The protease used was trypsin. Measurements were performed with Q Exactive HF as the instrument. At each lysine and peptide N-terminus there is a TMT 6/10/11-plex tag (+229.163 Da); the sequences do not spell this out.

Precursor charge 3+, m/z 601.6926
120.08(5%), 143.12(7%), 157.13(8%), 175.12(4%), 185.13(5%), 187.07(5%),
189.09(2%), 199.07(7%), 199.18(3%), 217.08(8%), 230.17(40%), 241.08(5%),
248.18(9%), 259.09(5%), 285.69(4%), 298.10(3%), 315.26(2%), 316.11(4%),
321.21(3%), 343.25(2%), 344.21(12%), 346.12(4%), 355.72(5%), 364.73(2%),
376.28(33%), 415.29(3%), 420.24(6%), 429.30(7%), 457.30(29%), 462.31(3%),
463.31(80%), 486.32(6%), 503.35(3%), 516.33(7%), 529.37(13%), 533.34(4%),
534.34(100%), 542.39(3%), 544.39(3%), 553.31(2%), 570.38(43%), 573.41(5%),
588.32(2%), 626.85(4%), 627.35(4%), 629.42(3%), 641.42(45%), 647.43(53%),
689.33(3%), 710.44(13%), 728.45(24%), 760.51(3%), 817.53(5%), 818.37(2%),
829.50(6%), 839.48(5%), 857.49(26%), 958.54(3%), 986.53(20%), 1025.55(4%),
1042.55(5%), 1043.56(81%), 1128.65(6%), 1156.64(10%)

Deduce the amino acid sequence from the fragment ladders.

With m/z 601.6926 and charge 3+, the precursor has a neutral mass of 1802.056 Da.

The y ions, taken from the C-terminus, build up from water plus a proton (19.018):
y1 376.28: +357.26 = K(+229.16)
y2 463.31: +87.03 = S
y3 534.34: +71.03 = A
y4 647.43: +113.09 = L/I
y5 760.51: +113.08 = L/I
y6 817.53: +57.02 = G
What is left from the last y ion to MH+: 985.53 = residues left unassigned

b series, N-terminal residue first, counted from a proton (1.007):
b1 344.21: +343.20 = N with the terminal +229.16
b2 457.30: +113.09 = L/I
b3 570.38: +113.08 = L/I
b4 641.42: +71.04 = A
b5 728.45: +87.03 = S
b6 857.49: +129.04 = E
b7 986.53: +129.04 = E
b8 1043.56: +57.03 = G
b9 1156.64: +113.08 = L/I

The peptide assignment is NLLASEEGIIASK, for which the calculated mass is 1802.056 Da. Telling L from I takes more than these masses.

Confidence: secure
Explained peaks: y3 534.34; b8 1043.56; y2 463.31; y4 647.43; b4 641.42; b3 570.38; cleaved tag 230.17; y1 376.28; b2 457.30; b6 857.49; b5 728.45; b7 986.53; b5-H2O 710.44; b1 344.21; b9 1156.64; internal LA-CO 157.13; internal SE 217.08; y3-H2O 516.33; internal SE-H2O 199.07; a2 429.30; a6 829.50; a9 1128.65; internal LA 185.13; b6-H2O 839.48; internal EE-H2O 241.08; y6 817.53; internal EG 187.07; internal EE 259.09; b8-H2O 1025.55; internal SEE 346.12; internal EEG 316.11; a7 958.54; a3 542.39; internal EEG-H2O 298.10; y5 760.51; y4-H2O 629.42; internal SE-CO 189.09